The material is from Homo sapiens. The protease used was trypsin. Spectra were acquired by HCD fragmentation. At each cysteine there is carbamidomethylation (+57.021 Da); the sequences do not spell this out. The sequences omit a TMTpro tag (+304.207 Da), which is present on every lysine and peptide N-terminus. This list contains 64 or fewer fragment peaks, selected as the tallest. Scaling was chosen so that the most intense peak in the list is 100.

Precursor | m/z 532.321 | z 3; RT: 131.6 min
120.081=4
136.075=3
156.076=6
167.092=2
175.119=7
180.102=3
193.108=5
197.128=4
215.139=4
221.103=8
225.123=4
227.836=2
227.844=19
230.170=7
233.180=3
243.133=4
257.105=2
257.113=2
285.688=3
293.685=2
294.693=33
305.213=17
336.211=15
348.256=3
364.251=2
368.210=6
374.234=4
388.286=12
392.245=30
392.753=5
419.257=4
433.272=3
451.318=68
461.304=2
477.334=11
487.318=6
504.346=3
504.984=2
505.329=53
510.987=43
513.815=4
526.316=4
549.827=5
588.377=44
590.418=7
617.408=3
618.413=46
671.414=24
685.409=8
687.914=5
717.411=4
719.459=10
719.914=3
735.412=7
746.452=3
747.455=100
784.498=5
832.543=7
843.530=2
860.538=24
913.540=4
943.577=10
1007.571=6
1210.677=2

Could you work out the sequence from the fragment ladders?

The precursor's neutral mass is 1593.941 Da, given m/z 532.321 and charge 3+.

The y-ion series, read from the C-terminus, with a start of 19.018 (water plus a proton):
y1 451.318: +432.300 = K(+304.21)
y2 588.377: +137.059 = H
y3 735.412: +147.035 = M(+15.99)
The whole peptide (MH+) lies 859.54 above the last y ion, matching an unread stretch

From a start of one proton (1.007), the b ions read from the N-terminal end:
b1 392.245: +391.238 = S with the terminal +304.21
b2 505.329: +113.084 = L/I
b3 618.413: +113.084 = L/I
b4 747.455: +129.042 = E
b5 860.538: +113.083 = L/I
b6 1007.571: +147.033 = M(+15.99)
Last b ion to MH+ minus water: 569.37 = a gap consistent with H + K(+304.21)

Answer: the peptide is SILEIM[Oxidation]HK, with calculated mass 1593.941 Da. Caveat: nothing in these steps tells L from I.

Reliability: very strong
What each peak is:
LE-CO internal: 215.139
LE-H2O internal: 225.123
LE internal: 243.133
y2++: 294.693
tag ion: 305.213
y3-CH4SO++: 336.211
a1: 364.251
y3++: 368.210
b1: 392.245
y1: 451.318
a2: 477.334
b2-H2O: 487.318
b2: 505.329
p-CH4SO+++: 510.987
p-H2O+++: 526.316
y2: 588.377
a3: 590.418
b3: 618.413
y3-CH4SO: 671.414
a4: 719.459
y3: 735.412
b4: 747.455
y4-CH4SO: 784.498
a5: 832.543
b5: 860.538
y5-CH4SO: 913.540
b6-CH4SO: 943.577
b6: 1007.571